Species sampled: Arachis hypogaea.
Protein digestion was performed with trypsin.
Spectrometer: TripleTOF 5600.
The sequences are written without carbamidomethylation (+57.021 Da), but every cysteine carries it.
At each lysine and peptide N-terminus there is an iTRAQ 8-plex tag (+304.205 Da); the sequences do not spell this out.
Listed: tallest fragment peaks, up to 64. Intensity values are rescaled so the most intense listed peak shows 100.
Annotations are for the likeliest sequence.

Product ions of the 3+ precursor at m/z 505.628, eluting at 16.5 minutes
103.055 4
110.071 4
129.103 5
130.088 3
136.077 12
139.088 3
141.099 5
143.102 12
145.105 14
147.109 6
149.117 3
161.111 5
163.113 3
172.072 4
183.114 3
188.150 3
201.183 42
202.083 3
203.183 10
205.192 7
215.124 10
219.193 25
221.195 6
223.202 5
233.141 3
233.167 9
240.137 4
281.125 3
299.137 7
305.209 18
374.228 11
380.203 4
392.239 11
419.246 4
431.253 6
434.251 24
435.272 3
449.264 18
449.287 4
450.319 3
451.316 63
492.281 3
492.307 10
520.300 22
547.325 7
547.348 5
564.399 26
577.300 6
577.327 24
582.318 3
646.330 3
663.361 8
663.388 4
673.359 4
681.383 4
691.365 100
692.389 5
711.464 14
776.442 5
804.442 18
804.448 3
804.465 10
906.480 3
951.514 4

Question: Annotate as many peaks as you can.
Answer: 172.072 = internal-GN, 305.209 = intact tag, 392.239 = b1, 431.253 = b2-H2O, 449.264 = b2, 451.316 = y1, 492.307 = a3, 520.300 = b3, 564.399 = y2, 577.327 = b4, 673.359 = b5-H2O, 691.365 = b5, 711.464 = y3, 804.448 = b6, 951.514 = b7

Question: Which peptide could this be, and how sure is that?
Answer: SGAGNIFIK (prob. 0.99)

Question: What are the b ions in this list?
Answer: b1, b2, b3, b4, b5, b6 and b7.